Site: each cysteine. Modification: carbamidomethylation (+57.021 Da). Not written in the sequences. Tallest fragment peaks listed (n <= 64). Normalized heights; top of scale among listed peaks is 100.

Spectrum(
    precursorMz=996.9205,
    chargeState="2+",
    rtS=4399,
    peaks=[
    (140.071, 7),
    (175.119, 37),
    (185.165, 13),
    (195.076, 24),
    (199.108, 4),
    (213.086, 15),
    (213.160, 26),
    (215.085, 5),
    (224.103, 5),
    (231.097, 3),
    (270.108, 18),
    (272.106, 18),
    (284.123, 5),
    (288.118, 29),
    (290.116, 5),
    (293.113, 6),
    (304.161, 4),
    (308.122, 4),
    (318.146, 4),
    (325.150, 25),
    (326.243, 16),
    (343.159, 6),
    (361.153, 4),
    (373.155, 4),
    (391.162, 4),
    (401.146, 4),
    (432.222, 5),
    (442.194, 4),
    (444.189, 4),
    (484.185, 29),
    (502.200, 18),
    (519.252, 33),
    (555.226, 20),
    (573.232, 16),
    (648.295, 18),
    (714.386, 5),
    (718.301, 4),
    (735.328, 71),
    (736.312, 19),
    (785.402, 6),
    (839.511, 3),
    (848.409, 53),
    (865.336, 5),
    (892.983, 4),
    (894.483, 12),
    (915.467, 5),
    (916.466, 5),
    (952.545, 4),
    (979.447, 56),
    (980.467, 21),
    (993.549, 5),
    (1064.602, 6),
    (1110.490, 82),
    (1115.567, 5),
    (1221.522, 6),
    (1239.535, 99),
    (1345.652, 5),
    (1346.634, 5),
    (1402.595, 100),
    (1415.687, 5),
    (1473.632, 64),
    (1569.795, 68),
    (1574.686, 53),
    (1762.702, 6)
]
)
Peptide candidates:
#1 ETGMTAYEMMLSESQER (confidence 99%)
Formula: C80H129N21O32S3 | Precursor mass error: -0.5 ppm | Explained intensity: 68% | Bonds covered: 15 of 16 | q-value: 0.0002 | Observed mass: 1991.826 Da | Residues the ladder does not order: E1-T2
Fragment assignments: 1402.595 -> y11; 1239.535 -> y10; 1110.490 -> y9; 735.328 -> y6; 1473.632 -> y12; 979.447 -> y8; 1574.686 -> y13; 848.409 -> y7; 175.119 -> y1; 519.252 -> y4; 288.118 -> b3; 270.108 -> b3-H2O; 502.200 -> b5-H2O; 272.106 -> int(TGM-H2O); 648.295 -> y5; 573.232 -> b6-H2O; 213.086 -> b2-H2O; 1221.522 -> y10-H2O; 293.113 -> int(YE); 290.116 -> int(TGM); 432.222 -> y3; 865.336 -> b8-H2O; 401.146 -> b4-H2O; 361.153 -> int(GMTA); 718.301 -> y6-NH3; 391.162 -> int(TGMT); 304.161 -> y2; 231.097 -> b2

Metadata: Sampled organism(s): Hyphomicrobium sp. MC8b. Conditions of this sample: strain: MC8b; material: cells; medium: mineral minimal medium; time: exponential phase; genome: PRJEB40967. Protein digestion was performed with trypsin. Recorded on Q Exactive HF.